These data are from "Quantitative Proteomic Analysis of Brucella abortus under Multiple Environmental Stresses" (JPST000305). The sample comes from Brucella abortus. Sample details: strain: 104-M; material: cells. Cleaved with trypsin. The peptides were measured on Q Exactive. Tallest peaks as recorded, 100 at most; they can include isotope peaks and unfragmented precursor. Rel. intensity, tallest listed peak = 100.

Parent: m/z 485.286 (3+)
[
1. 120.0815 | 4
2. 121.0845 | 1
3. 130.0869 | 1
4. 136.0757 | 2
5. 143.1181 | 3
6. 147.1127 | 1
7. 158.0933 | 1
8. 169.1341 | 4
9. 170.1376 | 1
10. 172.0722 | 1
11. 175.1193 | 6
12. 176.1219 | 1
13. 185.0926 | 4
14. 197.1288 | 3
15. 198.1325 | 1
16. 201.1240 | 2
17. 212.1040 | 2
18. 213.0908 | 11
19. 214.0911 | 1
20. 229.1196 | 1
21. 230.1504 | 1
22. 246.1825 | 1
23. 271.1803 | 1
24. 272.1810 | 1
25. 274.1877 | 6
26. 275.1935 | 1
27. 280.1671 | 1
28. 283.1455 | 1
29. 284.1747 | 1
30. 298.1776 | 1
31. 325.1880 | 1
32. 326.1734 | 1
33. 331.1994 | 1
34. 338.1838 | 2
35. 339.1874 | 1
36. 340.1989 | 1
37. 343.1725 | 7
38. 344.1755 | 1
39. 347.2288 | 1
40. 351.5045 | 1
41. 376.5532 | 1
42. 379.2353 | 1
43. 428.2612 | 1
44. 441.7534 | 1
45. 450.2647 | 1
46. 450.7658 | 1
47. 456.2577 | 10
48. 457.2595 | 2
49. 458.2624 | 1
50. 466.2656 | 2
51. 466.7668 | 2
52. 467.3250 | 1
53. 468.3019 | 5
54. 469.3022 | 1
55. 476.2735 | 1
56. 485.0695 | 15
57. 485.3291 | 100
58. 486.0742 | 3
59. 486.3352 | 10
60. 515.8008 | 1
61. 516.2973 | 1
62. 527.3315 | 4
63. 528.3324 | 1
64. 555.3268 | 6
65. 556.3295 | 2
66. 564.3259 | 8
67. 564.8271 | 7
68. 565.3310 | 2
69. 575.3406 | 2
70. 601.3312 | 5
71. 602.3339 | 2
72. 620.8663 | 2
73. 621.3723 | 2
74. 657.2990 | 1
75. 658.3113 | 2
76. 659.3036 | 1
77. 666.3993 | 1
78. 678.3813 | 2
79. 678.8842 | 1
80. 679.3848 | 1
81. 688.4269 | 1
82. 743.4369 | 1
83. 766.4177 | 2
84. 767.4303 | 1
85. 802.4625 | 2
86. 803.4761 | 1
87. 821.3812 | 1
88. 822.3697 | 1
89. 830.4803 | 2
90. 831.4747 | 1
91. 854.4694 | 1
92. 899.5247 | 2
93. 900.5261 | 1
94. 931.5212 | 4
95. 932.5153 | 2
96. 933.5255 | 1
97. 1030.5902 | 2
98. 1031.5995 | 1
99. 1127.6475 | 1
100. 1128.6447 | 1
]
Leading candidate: RADLVPNLVETVK, probability 0.99
Mods: none
Formula: C64H112N18O20
Calculated mass: 1452.8300 Da
Backbone bonds with an ion: 10 of 12
Protein: LemA hypothetical (lemA, Q57B67)
Location: 57-69
Protein's organism: Brucella abortus
Matched peaks:
  130.0869 y_1-NH3
  147.1127 y_1
  246.1825 y_2
  325.1880 int(PNL)
  343.1725 b_3
  344.1755 b_3 M+1
  347.2288 y_3
  428.2612 a_4
  441.7534 y_8-NH3 2+
  450.2647 y_8 2+
  450.7658 y_8 2+ M+1
  456.2577 b_4
  457.2595 b_4 M+1
  458.2624 y_4-H2O
  476.2735 y_4
  527.3315 a_5
  528.3324 a_5 M+1
  555.3268 b_5
  556.3295 b_5 M+1
  575.3406 y_5
  688.4269 y_6
  766.4177 b_7
  802.4625 y_7
  899.5247 y_8
  900.5261 y_8 M+1